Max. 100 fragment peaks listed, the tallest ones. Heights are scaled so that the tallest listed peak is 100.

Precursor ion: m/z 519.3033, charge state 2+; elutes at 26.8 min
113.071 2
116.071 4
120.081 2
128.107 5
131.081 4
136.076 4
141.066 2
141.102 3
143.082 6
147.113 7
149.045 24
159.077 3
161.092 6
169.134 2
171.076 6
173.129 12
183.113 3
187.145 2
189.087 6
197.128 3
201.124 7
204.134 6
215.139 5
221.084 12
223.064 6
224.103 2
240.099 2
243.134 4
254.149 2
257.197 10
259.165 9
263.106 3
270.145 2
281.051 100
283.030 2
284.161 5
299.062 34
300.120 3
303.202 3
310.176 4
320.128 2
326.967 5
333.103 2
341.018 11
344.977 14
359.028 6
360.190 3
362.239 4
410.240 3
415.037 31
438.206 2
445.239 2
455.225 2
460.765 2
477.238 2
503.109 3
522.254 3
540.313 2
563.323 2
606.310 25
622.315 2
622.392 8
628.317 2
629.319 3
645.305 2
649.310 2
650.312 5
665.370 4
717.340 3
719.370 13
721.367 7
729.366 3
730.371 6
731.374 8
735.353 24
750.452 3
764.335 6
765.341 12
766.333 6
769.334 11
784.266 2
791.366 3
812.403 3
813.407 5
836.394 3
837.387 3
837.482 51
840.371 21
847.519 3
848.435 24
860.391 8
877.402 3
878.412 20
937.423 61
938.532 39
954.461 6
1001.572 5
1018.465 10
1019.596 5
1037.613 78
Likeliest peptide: VTSQFISKK, 99%
Molecular formula: C47H80N12O14
Theoretical neutral mass: 1036.5917 Da
Precursor mass error: +0.3 ppm
Intensity explained: 16%
Cleavages seen: 6 of 8
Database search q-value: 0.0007
From protein: Phosphatidylinositol 3,4,5-trisphosphate 5-phosphatase 2 (INPPL1, O15357)
Location: 729-737
Order not fixed by the main ion series: F5-I6, S7-K8
Peak labels: y(1) at 147.113, y(3) at 362.239, y(5) at 622.392, y(6) at 750.452, y(7) at 837.482, y(8) at 938.532, b(2) at 201.124, y(2)-18 at 257.197, y(7)-18(2+) at 410.240, y(8)-18(2+) at 460.765, b(2)-18 at 183.113, b(3)-18 at 270.145, a(2) at 173.129, F immonium at 120.081

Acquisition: Source species: Homo sapiens. Experimental condition: material: primary tumor tissue (colon); clinical group: colorectal adenocarcinoma; extract: HLA class I peptides (W6/32 immunoprecipitation). No enzymatic digestion preceded the measurement of these peptides. MS instrument: Orbitrap Ascend.